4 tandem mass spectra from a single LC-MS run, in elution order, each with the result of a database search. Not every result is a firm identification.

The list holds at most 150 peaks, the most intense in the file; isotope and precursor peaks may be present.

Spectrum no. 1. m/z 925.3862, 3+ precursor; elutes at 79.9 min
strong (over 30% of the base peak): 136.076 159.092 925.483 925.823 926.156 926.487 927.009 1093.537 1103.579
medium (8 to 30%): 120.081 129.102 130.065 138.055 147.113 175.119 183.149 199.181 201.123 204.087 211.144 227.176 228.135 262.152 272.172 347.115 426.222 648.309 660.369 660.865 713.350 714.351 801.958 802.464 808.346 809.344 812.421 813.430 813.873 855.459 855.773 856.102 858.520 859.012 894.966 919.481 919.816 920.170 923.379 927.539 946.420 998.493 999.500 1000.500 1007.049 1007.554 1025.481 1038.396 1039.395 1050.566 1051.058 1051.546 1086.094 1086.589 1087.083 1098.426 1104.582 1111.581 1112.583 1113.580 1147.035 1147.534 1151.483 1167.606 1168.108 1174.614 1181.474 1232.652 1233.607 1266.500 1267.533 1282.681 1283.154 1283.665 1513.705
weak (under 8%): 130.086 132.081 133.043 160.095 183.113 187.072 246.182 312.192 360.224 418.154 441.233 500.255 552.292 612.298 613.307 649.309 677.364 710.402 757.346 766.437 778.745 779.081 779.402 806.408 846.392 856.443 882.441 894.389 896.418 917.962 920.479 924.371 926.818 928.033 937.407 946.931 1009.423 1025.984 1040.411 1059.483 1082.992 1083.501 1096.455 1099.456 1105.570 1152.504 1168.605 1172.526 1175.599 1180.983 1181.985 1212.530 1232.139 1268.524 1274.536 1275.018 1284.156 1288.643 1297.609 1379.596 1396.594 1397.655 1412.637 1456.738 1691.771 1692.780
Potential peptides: {"LNWGQC(cam)GEEIGELDIDDC(cam)C(cam)QNVK with a sodium ion in place of a proton (+21.982 Da); the site is not settled": "favoured, 75%"}
Assignments: y1-18 at 129.102 | y1-17 at 130.086 | imm(C(cam)) at 133.043 | y1 at 147.113 | imm(W) at 159.092 | imm(W) iso1 at 160.095 | b2 at 228.135 | y2 at 246.182 | y3 at 360.224 | y5 at 648.309 | y5 iso1 at 649.309 | y6 at 808.346 | y6 iso1 at 809.344 | y7 at 923.379 | y8 at 1038.396 | y8 iso1 at 1039.395 | y9 at 1151.483 | y20^2 at 1180.983 | y20^2 iso1 at 1181.474 | y20^2 iso2 at 1181.985 | b11 at 1266.500 | y11 at 1379.596

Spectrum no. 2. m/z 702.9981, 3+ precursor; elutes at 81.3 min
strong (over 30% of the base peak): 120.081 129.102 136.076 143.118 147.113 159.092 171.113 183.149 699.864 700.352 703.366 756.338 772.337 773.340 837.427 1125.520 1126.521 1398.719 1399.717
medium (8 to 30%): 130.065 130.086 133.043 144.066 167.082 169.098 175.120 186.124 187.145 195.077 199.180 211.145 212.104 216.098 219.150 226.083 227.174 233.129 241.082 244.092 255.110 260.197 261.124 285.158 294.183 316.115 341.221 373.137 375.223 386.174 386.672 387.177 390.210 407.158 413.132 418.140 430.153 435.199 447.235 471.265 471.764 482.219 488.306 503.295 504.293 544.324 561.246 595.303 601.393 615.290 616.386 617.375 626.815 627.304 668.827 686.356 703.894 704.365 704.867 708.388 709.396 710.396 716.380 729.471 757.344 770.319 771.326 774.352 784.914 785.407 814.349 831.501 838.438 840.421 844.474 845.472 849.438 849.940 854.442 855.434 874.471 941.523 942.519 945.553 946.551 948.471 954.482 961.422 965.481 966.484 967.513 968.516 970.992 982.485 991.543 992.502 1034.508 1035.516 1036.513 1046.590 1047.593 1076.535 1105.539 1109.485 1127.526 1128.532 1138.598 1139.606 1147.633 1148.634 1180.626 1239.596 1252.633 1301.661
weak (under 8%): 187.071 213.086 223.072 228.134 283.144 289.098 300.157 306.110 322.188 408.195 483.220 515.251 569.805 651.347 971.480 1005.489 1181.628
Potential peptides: {"DRW(ox)SPNPLC(cam)QEIIC(cam)FR": "favoured, 70%"}
Assignments: imm(F) at 120.081 | imm(C(cam)) at 133.043 | imm(W) at 159.092 | y1 at 175.120 | b2-17 at 255.110 | y2 at 322.188 | int. C(cam)QE at 418.140 | b7^2 at 435.199 | y3 at 482.219 | y3 iso1 at 483.220 | b4 at 561.246 | y4 at 595.303 | y5 at 708.388 | y5 iso1 at 709.396 | y5 iso2 at 710.396 | b6 at 772.337 | b6 iso1 at 773.340 | y6 at 837.427 | y6 iso1 at 838.438 | y7-17 at 948.471 | a8 at 954.482 | y7 at 965.481 | y7 iso1 at 966.484 | b8 at 982.485 | y8 at 1125.520 | y8 iso1 at 1126.521 | y8 iso2 at 1127.526 | y8 iso3 at 1128.532

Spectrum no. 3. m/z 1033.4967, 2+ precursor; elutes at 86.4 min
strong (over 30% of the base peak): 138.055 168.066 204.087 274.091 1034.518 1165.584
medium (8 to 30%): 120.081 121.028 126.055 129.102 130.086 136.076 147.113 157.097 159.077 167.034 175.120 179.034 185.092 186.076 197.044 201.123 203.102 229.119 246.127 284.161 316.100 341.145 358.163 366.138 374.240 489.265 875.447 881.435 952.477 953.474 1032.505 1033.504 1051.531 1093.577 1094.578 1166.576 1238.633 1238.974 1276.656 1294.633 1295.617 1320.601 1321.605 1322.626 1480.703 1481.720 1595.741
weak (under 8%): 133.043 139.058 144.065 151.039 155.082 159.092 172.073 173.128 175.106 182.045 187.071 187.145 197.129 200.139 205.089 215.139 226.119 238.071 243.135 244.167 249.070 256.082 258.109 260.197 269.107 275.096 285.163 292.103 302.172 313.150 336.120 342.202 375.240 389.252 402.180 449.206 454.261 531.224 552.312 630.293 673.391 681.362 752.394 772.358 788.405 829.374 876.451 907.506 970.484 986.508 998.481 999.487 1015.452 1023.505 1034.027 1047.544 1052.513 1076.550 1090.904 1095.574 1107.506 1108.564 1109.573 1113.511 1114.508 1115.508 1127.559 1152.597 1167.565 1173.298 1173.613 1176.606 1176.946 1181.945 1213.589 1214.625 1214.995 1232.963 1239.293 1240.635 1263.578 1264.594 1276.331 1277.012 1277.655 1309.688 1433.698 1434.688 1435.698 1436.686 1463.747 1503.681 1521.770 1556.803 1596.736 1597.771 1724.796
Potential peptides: {"VELEDWEGGVAEAEYTIR": "probable, 90%"}
Assignments: imm(Y) at 136.076 | imm(W) at 159.092 | y1 at 175.120 | a2 at 201.123 | b2 at 229.119 | b3 at 342.202 | int. LED at 358.163 | y3 at 389.252 | y4 at 552.312 | y5 at 681.362 | y6 at 752.394 | b6 at 772.358 | y7 at 881.435 | y8 at 952.477 | y8 iso1 at 953.474 | b9 at 1015.452 | y9 at 1051.531 | y10 at 1108.564 | y10 iso1 at 1109.573 | b10 at 1114.508 | b10 iso1 at 1115.508 | y11 at 1165.584 | y12 at 1294.633 | y13 at 1480.703 | y14 at 1595.741 | y14 iso1 at 1596.736 | y15 at 1724.796

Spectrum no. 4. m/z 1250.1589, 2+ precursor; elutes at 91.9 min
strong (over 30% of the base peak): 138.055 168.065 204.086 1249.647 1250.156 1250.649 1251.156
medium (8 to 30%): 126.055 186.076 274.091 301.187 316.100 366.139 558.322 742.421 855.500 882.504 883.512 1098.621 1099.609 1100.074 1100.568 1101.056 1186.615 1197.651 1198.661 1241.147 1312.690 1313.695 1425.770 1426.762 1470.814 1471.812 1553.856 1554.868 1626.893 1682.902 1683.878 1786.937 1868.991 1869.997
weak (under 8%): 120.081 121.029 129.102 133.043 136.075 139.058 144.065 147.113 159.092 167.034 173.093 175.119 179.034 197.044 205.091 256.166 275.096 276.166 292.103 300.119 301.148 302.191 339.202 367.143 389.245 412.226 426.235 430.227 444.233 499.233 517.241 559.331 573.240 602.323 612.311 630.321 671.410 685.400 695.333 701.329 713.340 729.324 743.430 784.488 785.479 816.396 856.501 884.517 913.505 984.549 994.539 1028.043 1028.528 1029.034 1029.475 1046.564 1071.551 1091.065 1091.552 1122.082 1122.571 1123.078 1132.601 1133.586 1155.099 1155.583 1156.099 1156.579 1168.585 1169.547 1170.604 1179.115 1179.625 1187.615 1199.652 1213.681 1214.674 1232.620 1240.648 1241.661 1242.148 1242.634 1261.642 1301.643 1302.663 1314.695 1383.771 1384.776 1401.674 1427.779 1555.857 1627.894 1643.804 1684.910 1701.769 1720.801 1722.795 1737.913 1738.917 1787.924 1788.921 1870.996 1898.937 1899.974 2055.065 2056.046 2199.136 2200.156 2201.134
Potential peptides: {"AAITSWWEKIDVNEIGPQALTR picked at isotope +1": "secure, 99%"}
Assignments: imm(W) at 159.092 | y1 at 175.119 | b3 at 256.166 | y2 at 276.166 | b4-18 at 339.202 | y3 at 389.245 | b5-18 at 426.235 | b6-18 at 612.311 | b6 at 630.321 | y6 at 685.400 | y7 at 742.421 | y7 iso1 at 743.430 | b7 at 816.396 | y8 at 855.500 | y8 iso1 at 856.501 | y9 at 984.549 | y17^2 at 1028.043 | y18^2 at 1071.551 | y19^2 at 1122.082 | b10 at 1186.615 | b10 iso1 at 1187.615 | y11 at 1197.651 | y11 iso1 at 1198.661 | precursor-18^2 at 1240.648 | precursor-18^2 iso1 at 1241.147 | precursor^2 at 1249.647 | precursor^2 iso1 at 1250.156 | precursor^2 iso2 at 1250.649 | precursor^2 iso3 at 1251.156 | b11 at 1301.643 | y12 at 1312.690 | y12 iso1 at 1313.695 | y12 iso2 at 1314.695 | y13 at 1425.770 | y13 iso1 at 1426.762 | y14 at 1553.856 | y14 iso1 at 1554.868 | b14 at 1643.804 | y15 at 1682.902 | y16 at 1868.991 | y16 iso1 at 1869.997 | y16 iso2 at 1870.996 | y17 at 2055.065

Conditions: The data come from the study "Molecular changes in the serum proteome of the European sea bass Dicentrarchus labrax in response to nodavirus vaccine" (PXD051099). The biological source of the sample is Dicentrarchus labrax. Sample conditions: material: blood serum. The peptides result from digestion with trypsin. The measurements were made on Orbitrap Exploris 480.